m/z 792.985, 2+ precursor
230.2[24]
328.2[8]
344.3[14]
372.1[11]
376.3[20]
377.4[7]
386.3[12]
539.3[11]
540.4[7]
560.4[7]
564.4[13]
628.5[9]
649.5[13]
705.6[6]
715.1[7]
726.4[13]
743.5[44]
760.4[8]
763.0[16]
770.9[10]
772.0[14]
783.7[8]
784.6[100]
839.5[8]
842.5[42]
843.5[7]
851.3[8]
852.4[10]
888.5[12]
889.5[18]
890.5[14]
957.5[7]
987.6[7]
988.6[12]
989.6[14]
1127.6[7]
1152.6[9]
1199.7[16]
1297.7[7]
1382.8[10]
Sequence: (+229.16)-RLEDILTGLGLR (99%)
Modified residues: a TMT 6/10/11-plex tag on the N-terminus; Monoisotopic mass: 1583.9562 Da; Backbone bonds with an ion: 5 of 11; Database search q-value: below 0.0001; Protein match: Haloacid dehalogenase-like hydrolase domain-containing protein 3 (Hdhd3, Q9CYW4); Residues: 140-151; Precursor neutral mass: 1583.955 Da; Residues whose order the peaks leave open: L2-E3, I5-G8, L9-G10, L11-R12
Interpreted peaks: 842.5: y8 | 957.5: y9 | 1199.7: y11 | 386.3: b1 | 628.5: b3 | 743.5: b4 | 1127.6: b8 | 564.4: b8^2 | 1297.7: b10 | 649.5: b10^2 | 328.2: y3-NH3 | 726.4: b4-NH3 | 839.5: b5-NH3 | 1382.8: a11 | 843.5: y8 iso1

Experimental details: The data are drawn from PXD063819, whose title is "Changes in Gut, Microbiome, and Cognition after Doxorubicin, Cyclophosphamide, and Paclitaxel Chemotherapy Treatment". This one is from Mus musculus. Proteolysis: trypsin. Data were collected on Orbitrap Eclipse. Low-resolution MS/MS; allow 0.5 m/z on fragment masses.